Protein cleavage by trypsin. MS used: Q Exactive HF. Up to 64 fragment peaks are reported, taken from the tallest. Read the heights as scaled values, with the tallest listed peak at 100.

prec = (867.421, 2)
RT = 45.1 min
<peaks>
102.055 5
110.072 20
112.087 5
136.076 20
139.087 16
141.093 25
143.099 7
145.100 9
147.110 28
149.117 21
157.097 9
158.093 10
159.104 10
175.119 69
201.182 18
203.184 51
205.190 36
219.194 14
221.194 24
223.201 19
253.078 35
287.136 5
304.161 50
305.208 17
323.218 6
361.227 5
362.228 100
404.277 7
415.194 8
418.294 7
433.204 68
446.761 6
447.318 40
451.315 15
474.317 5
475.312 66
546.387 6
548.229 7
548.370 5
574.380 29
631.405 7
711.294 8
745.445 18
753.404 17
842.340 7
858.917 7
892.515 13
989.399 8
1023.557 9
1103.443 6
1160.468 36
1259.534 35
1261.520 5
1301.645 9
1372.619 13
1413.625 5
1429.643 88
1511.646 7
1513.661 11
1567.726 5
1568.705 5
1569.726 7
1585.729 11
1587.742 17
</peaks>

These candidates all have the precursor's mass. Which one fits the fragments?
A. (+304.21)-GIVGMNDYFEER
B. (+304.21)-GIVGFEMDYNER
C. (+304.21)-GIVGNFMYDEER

Which one? C, (+304.21)-GIVGNFMYDEER.

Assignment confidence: near certain
Peaks accounted for:
immonium E 102.055
immonium R-NH3 112.087
immonium Y 136.076
int(VG) 157.097
y1-NH3 158.093
y1 175.119
y2-NH3 287.136
y2 304.161
b1 362.228
y3-H2O 415.194
y3 433.204
a2 447.318
b2 475.312
a3 546.387
y4 548.229
b3 574.380
b4 631.405
y5 711.294
b5 745.445
y6 842.340
p-NH3++ 858.917
b6 892.515
y7 989.399
b7 1023.557
y8 1103.443
y9 1160.468
y10 1259.534
b9 1301.645
y11 1372.619